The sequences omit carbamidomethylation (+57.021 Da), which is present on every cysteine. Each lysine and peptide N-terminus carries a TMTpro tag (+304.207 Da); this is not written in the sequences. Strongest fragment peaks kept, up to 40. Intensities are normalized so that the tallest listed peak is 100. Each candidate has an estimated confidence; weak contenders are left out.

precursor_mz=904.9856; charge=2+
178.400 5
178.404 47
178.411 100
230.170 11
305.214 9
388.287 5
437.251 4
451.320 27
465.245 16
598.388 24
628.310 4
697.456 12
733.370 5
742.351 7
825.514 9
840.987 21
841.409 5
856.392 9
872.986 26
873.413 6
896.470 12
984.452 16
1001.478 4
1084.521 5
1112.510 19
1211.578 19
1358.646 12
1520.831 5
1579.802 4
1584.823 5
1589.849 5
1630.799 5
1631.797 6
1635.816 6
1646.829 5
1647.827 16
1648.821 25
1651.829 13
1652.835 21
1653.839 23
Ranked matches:
1. CYNNQQVFK [firm, 99%]
Mods: only the fixed ones; Molecular formula: C68[13C]14H127N17[15N]4O22S; Calculated monoisotopic mass: 1807.9536 Da; Mass error: +1.7 ppm; Protein: Squalene synthase (FDFT1, P37268); Location: 303-311; Protein's organism: Homo sapiens; Order not shown by the fragments: none
Marked peaks:
178.400 5 n/a
178.404 47 n/a
178.411 100 n/a
230.170 11 n/a
305.214 9 intact tag
388.287 5 n/a
437.251 4 a1+
451.320 27 y1+
465.245 16 b1+
598.388 24 y2+
628.310 4 b2+
697.456 12 y3+
733.370 5 n/a
742.351 7 b3+
825.514 9 y4+
840.987 21 n/a
841.409 5 n/a
856.392 9 b4+
872.986 26 n/a
873.413 6 n/a
896.470 12 prec-NH3++
984.452 16 b5+
1001.478 4 n/a
1084.521 5 a6+
1112.510 19 b6+
1211.578 19 b7+
1358.646 12 b8+
1520.831 5 n/a
1579.802 4 n/a
1584.823 5 n/a
1589.849 5 n/a
1630.799 5 n/a
1631.797 6 n/a
1635.816 6 n/a
1646.829 5 n/a
1647.827 16 n/a
1648.821 25 n/a
1651.829 13 n/a
1652.835 21 n/a
1653.839 23 n/a

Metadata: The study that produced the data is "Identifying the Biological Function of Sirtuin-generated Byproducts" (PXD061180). The sample originates from Homo sapiens. Protease: trypsin. MS/MS on Orbitrap Fusion Lumos, fragmentation by HCD.